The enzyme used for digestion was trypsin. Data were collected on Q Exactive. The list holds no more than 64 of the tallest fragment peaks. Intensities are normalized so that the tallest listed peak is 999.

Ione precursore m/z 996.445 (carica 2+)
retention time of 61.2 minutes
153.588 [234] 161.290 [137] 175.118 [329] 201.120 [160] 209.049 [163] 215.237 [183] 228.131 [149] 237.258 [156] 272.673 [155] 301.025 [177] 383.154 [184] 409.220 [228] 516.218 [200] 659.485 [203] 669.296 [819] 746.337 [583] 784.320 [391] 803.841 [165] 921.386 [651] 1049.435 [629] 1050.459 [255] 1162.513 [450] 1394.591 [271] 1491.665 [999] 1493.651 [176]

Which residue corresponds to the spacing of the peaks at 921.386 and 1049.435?
Spacing 128.049 -> glutamine (Q), residue mass 128.059.

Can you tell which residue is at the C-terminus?
Arginine, R.

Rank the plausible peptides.
LGQSDPTMLQHDMEAYR
ID confidence: 0.99
Not ruled out: none found

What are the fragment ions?
* 175.12 = y1
* 409.22 = y3
* 669.30 = y5
* 784.32 = y6
* 921.39 = y7
* 1049.44 = y8
* 1162.51 = y9
* 1394.59 = y11
* 1491.67 = y12
* 746.34 = y12 2+
* 803.84 = y13 2+
* 516.22 = y8-H2O 2+

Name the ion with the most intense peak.
m/z 1491.665 is y12: the last 12 residues (PTMLQHDMEAYR), charge 1+.

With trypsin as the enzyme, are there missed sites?
It has none.

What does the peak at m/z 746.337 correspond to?
The signal at m/z 746.337 corresponds to y12 2+, namely the last 12 residues (PTMLQHDMEAYR), charge 2+.

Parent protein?
Transketolase (Tktl, A0A0K2GG43), residues 186 to 202.